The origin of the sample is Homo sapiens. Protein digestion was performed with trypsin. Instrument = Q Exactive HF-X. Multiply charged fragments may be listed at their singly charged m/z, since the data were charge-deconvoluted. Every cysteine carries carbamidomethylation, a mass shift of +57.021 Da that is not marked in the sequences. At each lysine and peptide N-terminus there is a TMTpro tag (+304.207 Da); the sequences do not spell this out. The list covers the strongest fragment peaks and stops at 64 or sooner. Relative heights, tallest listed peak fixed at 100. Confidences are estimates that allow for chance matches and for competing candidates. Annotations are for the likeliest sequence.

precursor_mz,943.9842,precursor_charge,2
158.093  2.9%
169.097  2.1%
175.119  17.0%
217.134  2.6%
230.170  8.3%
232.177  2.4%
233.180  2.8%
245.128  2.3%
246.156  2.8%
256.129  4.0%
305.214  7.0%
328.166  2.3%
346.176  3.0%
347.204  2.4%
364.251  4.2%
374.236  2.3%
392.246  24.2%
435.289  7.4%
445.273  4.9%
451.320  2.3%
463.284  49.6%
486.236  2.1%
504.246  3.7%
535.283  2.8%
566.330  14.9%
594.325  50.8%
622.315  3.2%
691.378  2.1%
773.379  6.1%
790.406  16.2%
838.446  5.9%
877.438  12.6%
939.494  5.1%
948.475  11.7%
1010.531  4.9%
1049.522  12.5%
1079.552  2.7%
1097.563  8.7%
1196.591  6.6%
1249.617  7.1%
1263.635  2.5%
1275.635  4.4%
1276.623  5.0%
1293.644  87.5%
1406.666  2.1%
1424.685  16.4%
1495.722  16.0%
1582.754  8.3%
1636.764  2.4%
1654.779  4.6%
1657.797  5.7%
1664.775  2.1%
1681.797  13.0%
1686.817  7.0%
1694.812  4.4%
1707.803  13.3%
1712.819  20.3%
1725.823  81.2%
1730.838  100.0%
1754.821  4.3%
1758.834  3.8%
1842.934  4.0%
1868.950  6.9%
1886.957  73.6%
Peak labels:
158.09	y1-17
169.10	int(PA)
175.12	y1
217.13	int(PF-28)
245.13	int(PF)
246.16	y2
256.13	int(ASP)
305.21	whole tag
328.17	int(PFT-18)
346.18	int(PFT)
347.20	y3
364.25	a1
392.25	b1
435.29	a2
445.27	b2-18
463.28	b2
504.25	int(PFTAS)
535.28	y5
566.33	a3
594.33	b3
622.32	y6
691.38	b4
773.38	y8-17
790.41	y8
838.45	b5
877.44	y9
939.49	b6
948.48	y10
1010.53	b7
1049.52	y11
1079.55	b8-18
1097.56	b8
1196.59	y12
1275.64	y13-18
1276.62	y13-17
1293.64	y13
1406.67	y14-18
1424.69	y14
1495.72	y15
1886.96	precursor
Match: SAMPFTASPASSTTAR, high, 99%
Mods: only the fixed ones | Mass error: +0.5 ppm | Backbone bonds with an ion: 13 of 15 | From protein: PDZ and LIM domain protein 1 (PDLIM1, O00151) | Neutral mass: 1885.954 Da